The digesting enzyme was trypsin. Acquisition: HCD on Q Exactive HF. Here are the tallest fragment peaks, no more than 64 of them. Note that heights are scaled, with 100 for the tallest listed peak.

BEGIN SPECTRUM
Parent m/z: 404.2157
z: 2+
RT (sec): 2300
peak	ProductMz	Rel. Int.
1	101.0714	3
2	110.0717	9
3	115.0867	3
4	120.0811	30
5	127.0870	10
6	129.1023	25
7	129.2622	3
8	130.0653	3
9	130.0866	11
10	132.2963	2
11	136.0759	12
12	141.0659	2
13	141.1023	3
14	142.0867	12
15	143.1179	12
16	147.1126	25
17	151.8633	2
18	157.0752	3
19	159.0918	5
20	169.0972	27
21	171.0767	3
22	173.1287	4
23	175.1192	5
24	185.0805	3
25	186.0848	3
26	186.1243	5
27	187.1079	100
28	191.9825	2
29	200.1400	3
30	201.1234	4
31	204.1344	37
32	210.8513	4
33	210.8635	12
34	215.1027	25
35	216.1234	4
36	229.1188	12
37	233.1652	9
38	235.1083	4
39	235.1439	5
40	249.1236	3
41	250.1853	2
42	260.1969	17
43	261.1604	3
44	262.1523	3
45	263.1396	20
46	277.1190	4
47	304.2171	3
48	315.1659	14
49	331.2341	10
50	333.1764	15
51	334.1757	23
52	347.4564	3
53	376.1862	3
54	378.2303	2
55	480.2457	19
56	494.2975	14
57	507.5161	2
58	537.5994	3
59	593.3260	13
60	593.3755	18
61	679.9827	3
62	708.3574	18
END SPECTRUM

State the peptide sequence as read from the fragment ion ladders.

The precursor is at m/z 404.2157, its charge is 2+, and its neutral mass is 806.417 Da.

y-ion series, C-terminus onward, starting at 19.018 (water plus a proton):
y1 147.1126: +128.0948 = K
y2 204.1344: +57.0218 = G
y3 333.1764: +129.0420 = E
y4 480.2457: +147.0693 = F
y5 593.3260: +113.0803 = L/I
y6 708.3574: +115.0314 = D
MH+ - last y ion: 99.07 = V

The assignment is VDLFEGK, and calculation gives its mass as 806.417 Da. These steps cannot tell L from I.

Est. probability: 99%
Peak labels:
y1	147.1126
y2	204.1344
y3	333.1764
y4	480.2457
y5	593.3260
y6	708.3574
b2	215.1027
y1-18	129.1023
y1-17	130.0866
y2-18	186.1243
y3-18	315.1659
a2	187.1079
int DL-28	201.1234
int DL	229.1188
int LF-28	233.1652
int FE-28	249.1236
int LF	261.1604
int FE	277.1190
int DLF	376.1862
imm(F)	120.0811